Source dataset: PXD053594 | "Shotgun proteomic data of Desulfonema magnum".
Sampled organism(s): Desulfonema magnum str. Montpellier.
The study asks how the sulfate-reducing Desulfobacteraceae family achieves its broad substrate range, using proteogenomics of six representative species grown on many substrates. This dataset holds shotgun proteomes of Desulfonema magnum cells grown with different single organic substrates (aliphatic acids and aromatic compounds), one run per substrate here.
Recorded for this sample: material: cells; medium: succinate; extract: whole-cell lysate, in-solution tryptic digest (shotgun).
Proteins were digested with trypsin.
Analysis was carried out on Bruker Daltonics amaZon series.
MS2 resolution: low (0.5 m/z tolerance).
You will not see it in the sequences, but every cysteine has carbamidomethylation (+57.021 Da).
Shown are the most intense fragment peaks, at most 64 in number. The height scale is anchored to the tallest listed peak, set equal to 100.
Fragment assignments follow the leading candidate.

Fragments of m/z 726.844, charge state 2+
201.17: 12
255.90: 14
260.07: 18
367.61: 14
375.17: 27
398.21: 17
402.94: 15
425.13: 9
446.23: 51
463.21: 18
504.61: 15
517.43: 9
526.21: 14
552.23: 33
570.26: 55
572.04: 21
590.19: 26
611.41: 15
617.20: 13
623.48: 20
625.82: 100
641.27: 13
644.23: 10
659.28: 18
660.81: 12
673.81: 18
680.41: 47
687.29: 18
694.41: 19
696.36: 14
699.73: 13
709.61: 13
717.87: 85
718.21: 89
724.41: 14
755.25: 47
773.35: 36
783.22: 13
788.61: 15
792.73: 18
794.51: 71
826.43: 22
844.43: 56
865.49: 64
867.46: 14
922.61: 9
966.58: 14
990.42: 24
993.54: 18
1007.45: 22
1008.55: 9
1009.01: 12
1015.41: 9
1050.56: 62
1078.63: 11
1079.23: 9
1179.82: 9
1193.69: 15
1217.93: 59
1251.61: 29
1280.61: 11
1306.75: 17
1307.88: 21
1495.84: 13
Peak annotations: y2 260.07; y4 446.23; y6 680.41; y7 794.51; y8 865.49; y9 993.54; y10 1050.56; y12++ 625.82; b7 659.28; b8 773.35; b9 844.43; b10 1007.45; b11 1078.63; b13 1306.75; b6-H2O 570.26; b7-H2O 641.27; b8-H2O 755.25; b9-H2O 826.43; b10-NH3 990.42; y3 or a4 375.17; parent-H2O++ 718.21; b10 M+1 1008.55
Peptide call: TTAEGQANAYADLK, probability 0.99
Modifications: none | Elemental formula: C61H97N17O24 | Calculated mass: 1451.6892 Da | Matched intensity: 54% | Cleavages seen: 11 of 13 | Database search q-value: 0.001 | Neutral mass: 1451.673 Da | Residues whose order the peaks leave open: A3-E4